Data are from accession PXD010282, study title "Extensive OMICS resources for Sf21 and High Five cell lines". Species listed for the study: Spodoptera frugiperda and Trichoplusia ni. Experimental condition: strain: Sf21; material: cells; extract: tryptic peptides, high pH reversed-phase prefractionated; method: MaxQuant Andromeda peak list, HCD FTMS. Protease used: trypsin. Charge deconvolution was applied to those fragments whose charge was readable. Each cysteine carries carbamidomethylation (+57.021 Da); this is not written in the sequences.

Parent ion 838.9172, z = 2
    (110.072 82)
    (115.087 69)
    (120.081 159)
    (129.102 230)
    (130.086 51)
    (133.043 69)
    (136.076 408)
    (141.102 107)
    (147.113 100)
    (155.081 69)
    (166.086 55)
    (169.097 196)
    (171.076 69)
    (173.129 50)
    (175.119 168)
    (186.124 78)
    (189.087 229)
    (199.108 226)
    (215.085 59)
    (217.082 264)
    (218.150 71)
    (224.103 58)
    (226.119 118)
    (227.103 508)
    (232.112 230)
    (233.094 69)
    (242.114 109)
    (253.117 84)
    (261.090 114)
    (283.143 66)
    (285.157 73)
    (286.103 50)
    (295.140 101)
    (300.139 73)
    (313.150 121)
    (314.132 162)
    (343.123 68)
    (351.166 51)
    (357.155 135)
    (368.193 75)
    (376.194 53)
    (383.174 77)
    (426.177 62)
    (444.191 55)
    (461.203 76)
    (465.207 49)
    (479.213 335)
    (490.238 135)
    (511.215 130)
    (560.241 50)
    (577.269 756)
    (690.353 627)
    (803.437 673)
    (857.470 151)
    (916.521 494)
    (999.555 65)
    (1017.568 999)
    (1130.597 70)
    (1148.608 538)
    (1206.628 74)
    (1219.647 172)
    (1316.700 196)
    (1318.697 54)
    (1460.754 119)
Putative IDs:
- SESGPAMTLLISNNSR (prob. 0.99)
Chemical formula: C68H117N21O26S
Theoretical neutral mass: 1675.8199 Da
Backbone bonds with an ion: 12 of 15
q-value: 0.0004
Residues whose order the peaks leave open: S1-E2, S3-G4, N14-S15
Marked peaks: internal PA-CO 141.102; internal GP 155.081; internal PA 169.097; y1 175.119; a2 189.087; internal MT-H2O 215.085; b2 217.082; internal SGP-H2O 224.103; internal GPA 226.119; internal MT 233.094; internal SGP 242.114; b3-H2O 286.103; internal PAM 300.139; internal SGPA 313.150; b4-H2O 343.123; y3 376.194; y4 490.238; b6-H2O 511.215; y5-NH3 560.241; y5 577.269; y6 690.353; y7 803.437; y8 916.521; y9-H2O 999.555; y9 1017.568; y10-H2O 1130.597; y10 1148.608; y11 1219.647; y12 1316.700; y14 1460.754